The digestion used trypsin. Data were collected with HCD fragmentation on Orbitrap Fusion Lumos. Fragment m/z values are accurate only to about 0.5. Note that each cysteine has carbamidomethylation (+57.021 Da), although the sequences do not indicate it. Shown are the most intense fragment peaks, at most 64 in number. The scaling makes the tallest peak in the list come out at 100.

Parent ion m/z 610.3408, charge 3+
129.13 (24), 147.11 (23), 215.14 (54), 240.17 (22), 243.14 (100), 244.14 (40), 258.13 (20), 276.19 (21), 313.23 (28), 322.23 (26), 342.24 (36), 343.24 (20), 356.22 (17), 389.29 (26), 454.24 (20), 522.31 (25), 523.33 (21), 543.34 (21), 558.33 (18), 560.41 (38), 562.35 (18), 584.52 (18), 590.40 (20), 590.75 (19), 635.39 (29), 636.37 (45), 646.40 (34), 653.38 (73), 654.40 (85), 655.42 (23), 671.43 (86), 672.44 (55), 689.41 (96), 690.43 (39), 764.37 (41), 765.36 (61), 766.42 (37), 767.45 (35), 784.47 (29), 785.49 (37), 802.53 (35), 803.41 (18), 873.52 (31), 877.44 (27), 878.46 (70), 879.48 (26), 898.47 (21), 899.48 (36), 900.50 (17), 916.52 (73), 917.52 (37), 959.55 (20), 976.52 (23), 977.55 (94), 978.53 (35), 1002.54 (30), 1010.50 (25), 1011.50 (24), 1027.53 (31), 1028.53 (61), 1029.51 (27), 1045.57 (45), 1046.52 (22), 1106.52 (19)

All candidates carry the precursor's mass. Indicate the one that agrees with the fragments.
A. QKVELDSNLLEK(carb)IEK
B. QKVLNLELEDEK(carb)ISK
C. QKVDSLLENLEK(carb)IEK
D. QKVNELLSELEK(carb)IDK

Option C. Matched b and y ions per candidate: 14 for A, 3 for B, 17 for C and 5 for D.

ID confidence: 90%
Matched peaks:
y1-H2O or b2^2 129.13
y1 147.11
b2-NH3 240.17
y2-H2O 258.13
y2 276.19
b3 356.22
y3 389.29
b4-NH3 454.24
y4-NH3 543.34
b5 558.33
y4 560.41
b11^2 635.39
y10^2 636.37
b6-H2O 653.38
b6-NH3 654.40
b6-NH3 iso1 655.42
b6 671.43
y5 689.41
y5 iso1 690.43
b7 784.47
y6 802.53
y6 iso1 803.41
y7 916.52
y7 iso1 917.52
b9 1027.53
y8 1045.57
y8 iso1 1046.52